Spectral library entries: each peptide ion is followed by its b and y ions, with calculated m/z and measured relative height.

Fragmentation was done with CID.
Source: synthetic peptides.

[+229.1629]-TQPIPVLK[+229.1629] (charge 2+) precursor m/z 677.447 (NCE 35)
331.218 | 230 = b1 / 343.244 | 60 = y4^2 / 376.276 | 440 = y1 / 399.786 | 20 = y5^2
448.313 | 10 = y6^2 / 459.276 | 730 = b2 / 489.360 | 310 = y2 / 512.342 | 40 = y7^2
556.329 | 100 = b3 / 588.428 | 50 = y3 / 685.481 | 820 = y4 / 766.466 | 30 = b5
798.565 | 100 = y5 / 865.534 | 150 = b6 / 895.618 | 1000 = y6 / 978.619 | 180 = b7
1023.676 | 70 = y7

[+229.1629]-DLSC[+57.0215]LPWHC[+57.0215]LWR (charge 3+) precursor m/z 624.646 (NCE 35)
345.197 | 90 = b1 / 361.198 | 90 = y2 / 386.190 | 280 = y5^2 / 458.281 | 140 = b2
474.282 | 110 = y3 / 479.229 | 70 = y6^2 / 527.756 | 1000 = y7^2 / 545.313 | 100 = b3
584.298 | 90 = y8^2 / 634.313 | 480 = y4 / 664.313 | 30 = y9^2 / 699.828 | 170 = b9^2
705.344 | 630 = b4 / 707.829 | 100 = y10^2 / 756.370 | 200 = b10^2 / 764.371 | 60 = y11^2
771.372 | 710 = y5 / 818.428 | 870 = b5 / 849.410 | 90 = b11^2 / 915.481 | 10 = b6
957.451 | 220 = y6 / 1054.504 | 620 = y7 / 1101.560 | 140 = b7 / 1167.588 | 10 = y8

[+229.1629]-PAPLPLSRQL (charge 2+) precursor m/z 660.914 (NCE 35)
260.160 | 20 = y2 / 327.223 | 20 = b1 / 398.260 | 490 = b2 / 416.262 | 20 = y3
495.313 | 40 = b3 / 503.294 | 50 = y4 / 531.337 | 670 = b8^2 / 595.366 | 300 = b9^2
608.397 | 650 = b4 / 616.378 | 50 = y5 / 705.450 | 20 = b5 / 713.430 | 260 = y6
818.534 | 200 = b6 / 826.515 | 40 = y7 / 905.566 | 120 = b7 / 923.567 | 1000 = y8
994.604 | 110 = y9 / 1061.667 | 10 = b8

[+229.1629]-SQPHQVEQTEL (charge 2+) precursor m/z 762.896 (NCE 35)
317.202 | 20 = b1 / 362.192 | 20 = y3 / 404.219 | 170 = b5^2 / 445.261 | 170 = b2
453.753 | 180 = b6^2 / 490.251 | 20 = y4 / 518.275 | 260 = b7^2 / 582.304 | 630 = b8^2
619.293 | 50 = y5 / 632.828 | 240 = b9^2 / 679.372 | 290 = b4 / 697.349 | 1000 = b10^2
718.362 | 30 = y6 / 807.431 | 290 = b5 / 846.420 | 30 = y7 / 906.500 | 440 = b6
983.479 | 10 = y8 / 1035.542 | 250 = b7 / 1080.532 | 100 = y9 / 1163.601 | 50 = b8

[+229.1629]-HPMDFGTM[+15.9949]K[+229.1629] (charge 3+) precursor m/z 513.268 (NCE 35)
232.645 | 15 = b2^2 / 262.159 | 427 = y2^2 / 298.165 | 88 = b3^2 / 312.683 | 559 = y3^2
341.194 | 323 = y4^2 / 355.678 | 721 = b4^2 / 367.229 | 765 = b1 / 376.276 | 882 = y1
414.728 | 1000 = y5^2 / 429.212 | 735 = b5^2 / 457.723 | 941 = b6^2 / 464.282 | 118 = b2
472.241 | 162 = y6^2 / 523.311 | 882 = y2 / 537.762 | 15 = y7^2 / 581.765 | 338 = b8^2
586.288 | 779 = y8^2 / 595.322 | 279 = b3 / 624.359 | 338 = y3 / 681.380 | 529 = y4
710.349 | 662 = b4 / 828.449 | 88 = y5 / 857.418 | 427 = b5 / 914.439 | 191 = b6
943.476 | 59 = y6 / 1015.487 | 59 = b7

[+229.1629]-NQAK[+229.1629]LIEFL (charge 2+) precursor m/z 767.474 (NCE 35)
344.213 | 30 = b1 / 450.787 | 120 = b4^2 / 472.272 | 30 = b2 / 507.329 | 190 = b5^2
543.309 | 30 = b3 / 563.871 | 260 = b6^2 / 628.392 | 1000 = b7^2 / 701.927 | 490 = b8^2
900.567 | 20 = b4 / 991.639 | 30 = y6 / 1013.651 | 20 = b5 / 1062.676 | 40 = y7
1126.735 | 30 = b6 / 1190.735 | 20 = y8 / 1255.777 | 10 = b7

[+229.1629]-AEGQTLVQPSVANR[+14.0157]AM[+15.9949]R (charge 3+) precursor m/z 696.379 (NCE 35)
282.158 | 20 = y4^2 / 301.207 | 120 = b1 / 322.154 | 20 = y2 / 374.698 | 20 = y6^2
393.191 | 50 = y3 / 424.232 | 20 = y7^2 / 430.250 | 280 = b2 / 467.748 | 20 = y8^2
487.271 | 100 = b3 / 516.274 | 100 = y9^2 / 563.308 | 60 = y4 / 580.304 | 50 = y10^2
615.330 | 180 = b4 / 629.838 | 50 = y11^2 / 677.351 | 230 = y5 / 686.380 | 20 = y12^2
716.378 | 440 = b5 / 736.904 | 60 = y13^2 / 748.388 | 10 = y6 / 800.933 | 20 = y14^2
829.462 | 1000 = b6 / 847.973 | 140 = b14^2 / 883.492 | 150 = b15^2 / 893.965 | 140 = y16^2
928.530 | 520 = b7 / 934.489 | 900 = y8 / 957.009 | 320 = b16^2 / 1031.542 | 80 = y9
1056.589 | 460 = b8 / 1159.600 | 10 = y10 / 1524.822 | 10 = b13

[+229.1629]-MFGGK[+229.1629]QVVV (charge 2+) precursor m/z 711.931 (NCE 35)
361.211 | 80 = b1 / 490.294 | 60 = b5^2 / 508.279 | 50 = b2 / 554.323 | 320 = b6^2
565.301 | 20 = b3 / 603.857 | 840 = b7^2 / 653.391 | 1000 = b8^2 / 801.540 | 10 = y5
858.561 | 20 = y6 / 915.582 | 80 = y7 / 979.580 | 10 = b5 / 1062.651 | 110 = y8

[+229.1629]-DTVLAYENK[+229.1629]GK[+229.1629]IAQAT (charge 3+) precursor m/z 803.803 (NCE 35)
345.197 | 318 = b1 / 446.245 | 273 = b2 / 545.313 | 409 = b3 / 637.913 | 318 = y8^2
658.397 | 546 = b4 / 694.935 | 773 = y9^2 / 729.434 | 591 = b5 / 746.924 | 637 = b9^2
759.456 | 409 = y10^2 / 775.435 | 136 = b10^2 / 840.988 | 454 = y11^2 / 860.540 | 136 = y6
876.506 | 728 = y12^2 / 892.498 | 227 = b6 / 917.562 | 409 = y7 / 933.048 | 682 = y13^2
954.064 | 409 = b11^2 / 982.583 | 546 = y14^2 / 1010.606 | 227 = b12^2 / 1021.540 | 546 = b7
1033.107 | 1000 = y15^2 / 1046.125 | 318 = b13^2 / 1110.154 | 91 = b14^2 / 1135.583 | 91 = b8
1274.820 | 91 = y8 / 1517.905 | 45 = y10

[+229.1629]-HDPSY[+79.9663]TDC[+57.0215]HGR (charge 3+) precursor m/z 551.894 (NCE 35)
175.119 | 90 = y1 / 232.140 | 140 = y2 / 241.632 | 80 = b2^2 / 265.119 | 60 = y4^2
290.158 | 40 = b3^2 / 322.632 | 30 = y5^2 / 333.674 | 50 = b4^2 / 367.229 | 70 = b1
369.199 | 120 = y3 / 373.156 | 140 = y6^2 / 455.189 | 140 = b5^2 / 482.256 | 1000 = b2
494.671 | 310 = y7^2 / 505.713 | 180 = b6^2 / 529.230 | 770 = y4 / 538.187 | 380 = y8^2
563.226 | 40 = b7^2 / 579.309 | 40 = b3 / 586.713 | 760 = y9^2 / 643.242 | 30 = b8^2
644.257 | 220 = y5 / 666.341 | 80 = b4 / 711.771 | 90 = b9^2 / 740.282 | 140 = b10^2
745.305 | 140 = y6 / 909.371 | 70 = b5 / 988.334 | 80 = y7 / 1075.366 | 20 = y8
1125.445 | 30 = b7 / 1287.446 | 10 = y10

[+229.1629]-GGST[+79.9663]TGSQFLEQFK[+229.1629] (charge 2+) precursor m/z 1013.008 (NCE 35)
287.192 | 20 = b1 / 344.213 | 70 = b2 / 376.276 | 340 = y1 / 431.245 | 70 = b3
523.344 | 270 = y2 / 584.832 | 30 = y7^2 / 612.259 | 80 = b4 / 651.403 | 450 = y3
656.859 | 40 = y9^2 / 707.382 | 30 = y10^2 / 713.307 | 70 = b5 / 770.328 | 90 = b6
780.445 | 340 = y4 / 797.889 | 40 = y11^2 / 841.405 | 40 = y12^2 / 857.360 | 40 = b7
869.916 | 80 = y13^2 / 893.529 | 370 = y5 / 985.419 | 520 = b8 / 1040.598 | 310 = y6
1132.487 | 130 = b9 / 1168.656 | 170 = y7 / 1245.571 | 110 = b10 / 1255.688 | 180 = y8
1312.710 | 410 = y9 / 1374.614 | 210 = b11 / 1413.758 | 1000 = y10 / 1502.673 | 90 = b12
1594.772 | 10 = y11 / 1649.741 | 110 = b13 / 1681.804 | 30 = y12 / 1738.825 | 30 = y13

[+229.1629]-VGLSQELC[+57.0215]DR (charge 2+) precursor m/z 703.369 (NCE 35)
290.146 | 50 = y2 / 329.239 | 380 = b1 / 386.260 | 310 = b2 / 450.177 | 80 = y3
499.344 | 430 = b3 / 563.261 | 750 = y4 / 586.376 | 220 = b4 / 692.303 | 80 = y5
714.435 | 220 = b5 / 820.362 | 120 = y6 / 843.477 | 990 = b6 / 907.394 | 480 = y7
956.561 | 470 = b7 / 1020.478 | 140 = y8 / 1077.499 | 1000 = y9 / 1116.592 | 150 = b8
1231.619 | 950 = b9